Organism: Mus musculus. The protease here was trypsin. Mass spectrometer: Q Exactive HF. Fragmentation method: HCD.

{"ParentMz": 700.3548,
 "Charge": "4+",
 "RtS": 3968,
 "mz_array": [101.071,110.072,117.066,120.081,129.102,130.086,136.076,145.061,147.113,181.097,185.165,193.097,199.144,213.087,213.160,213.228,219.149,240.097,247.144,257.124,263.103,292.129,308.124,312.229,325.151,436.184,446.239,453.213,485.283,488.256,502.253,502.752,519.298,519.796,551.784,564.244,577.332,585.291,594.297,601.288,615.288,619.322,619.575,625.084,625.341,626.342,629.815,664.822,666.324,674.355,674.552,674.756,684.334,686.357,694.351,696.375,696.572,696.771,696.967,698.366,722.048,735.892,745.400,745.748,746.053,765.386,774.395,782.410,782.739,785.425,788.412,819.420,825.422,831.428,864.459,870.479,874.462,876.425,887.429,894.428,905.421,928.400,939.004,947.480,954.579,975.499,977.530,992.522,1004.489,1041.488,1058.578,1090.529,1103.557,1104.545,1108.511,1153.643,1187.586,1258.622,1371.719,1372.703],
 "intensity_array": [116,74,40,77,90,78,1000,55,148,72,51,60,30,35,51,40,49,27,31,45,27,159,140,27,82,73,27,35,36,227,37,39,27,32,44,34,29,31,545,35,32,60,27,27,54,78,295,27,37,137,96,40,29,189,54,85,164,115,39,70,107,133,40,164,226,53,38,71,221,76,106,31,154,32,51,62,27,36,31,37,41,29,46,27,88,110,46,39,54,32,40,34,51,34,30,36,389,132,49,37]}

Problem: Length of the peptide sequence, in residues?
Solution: Its length is 27 residues.

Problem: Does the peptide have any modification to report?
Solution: Negative.

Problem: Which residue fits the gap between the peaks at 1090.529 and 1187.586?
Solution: Observed 97.057, residue mass 97.053, matched to proline (P).

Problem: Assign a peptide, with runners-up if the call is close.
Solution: SGYQQAASEHGLVVIAPDTSPRGCNIK
Reliability: high, 99%

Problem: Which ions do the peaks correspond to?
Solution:
136.08	immonium Y
594.30	y11^2
1187.59	y11
629.82	y12^2
488.26	y9^2
686.36	y13^2
292.13	YQ internal
147.11	y1
308.12	b3
735.89	y14^2
1258.62	y12
101.07	immonium Q
975.50	y9
722.05	y21^3
788.41	y23^3
129.10	y1-18
130.09	y1-17
626.34	y18^3
785.43	y15^2
110.07	immonium H
436.18	b4
698.37	y20^3
870.48	y17^2
145.06	b2
185.17	LV-28 internal
213.16	LV internal
1371.72	y13
939.00	y18^2
257.12	QQ internal
117.07	a2
213.09	PD internal
564.24	b5
1090.53	y10
615.29	b12^2
585.29	y11-18^2
199.14	VV internal
312.23	LVV internal
874.46	y8
664.82	b13^2